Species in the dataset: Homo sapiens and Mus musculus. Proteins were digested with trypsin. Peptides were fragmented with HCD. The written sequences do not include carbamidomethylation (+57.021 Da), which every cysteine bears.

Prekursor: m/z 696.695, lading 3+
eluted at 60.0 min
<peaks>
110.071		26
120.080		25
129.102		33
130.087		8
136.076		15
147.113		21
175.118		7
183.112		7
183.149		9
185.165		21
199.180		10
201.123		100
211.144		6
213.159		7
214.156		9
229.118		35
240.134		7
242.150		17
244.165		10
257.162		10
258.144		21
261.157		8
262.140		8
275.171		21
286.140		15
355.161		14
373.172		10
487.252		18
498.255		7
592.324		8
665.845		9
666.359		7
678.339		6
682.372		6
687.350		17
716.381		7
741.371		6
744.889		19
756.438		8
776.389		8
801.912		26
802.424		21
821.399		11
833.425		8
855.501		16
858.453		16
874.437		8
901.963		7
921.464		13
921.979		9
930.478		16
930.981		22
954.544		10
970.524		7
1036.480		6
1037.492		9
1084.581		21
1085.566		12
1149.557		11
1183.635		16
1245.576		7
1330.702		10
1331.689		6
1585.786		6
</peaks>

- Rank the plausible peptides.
  DLGSLNGTFVNDVRIPDQK
How sure: 99%
Next best: none found

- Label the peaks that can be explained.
  immonium F at 120.080, y1-H2O at 129.102, y1-NH3 at 130.087, y1 at 147.113, IP-CO internal at 183.149, a2 at 201.123, IP internal at 211.144, b2 at 229.118, y2-H2O at 257.162, a3 at 258.144, y2 at 275.171, b3 at 286.140, b4-H2O at 355.161, b4 at 373.172, y4 at 487.252, y10^2+ at 592.324, y12^2+ at 716.381, b14^2+ at 744.889, y6 at 756.438, y14^2+ at 801.912, y7 at 855.501, y15^2+ at 858.453, y16^2+ at 901.963, y17-H2O^2+ at 921.464, y17-NH3^2+ at 921.979, y17^2+ at 930.478, y17^2+ 13C at 930.981, y8 at 970.524, y9 at 1084.581, y10 at 1183.635, y11 at 1330.702, y14-NH3 at 1585.786

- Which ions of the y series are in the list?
  y1, y2, y4, y6, y7, y8, y9, y10, y11, y12, y14, y15, y16 and y17.

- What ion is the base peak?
  m/z 201.123 represents a2, namely the first 2 residues (DL), charge 1+, minus CO.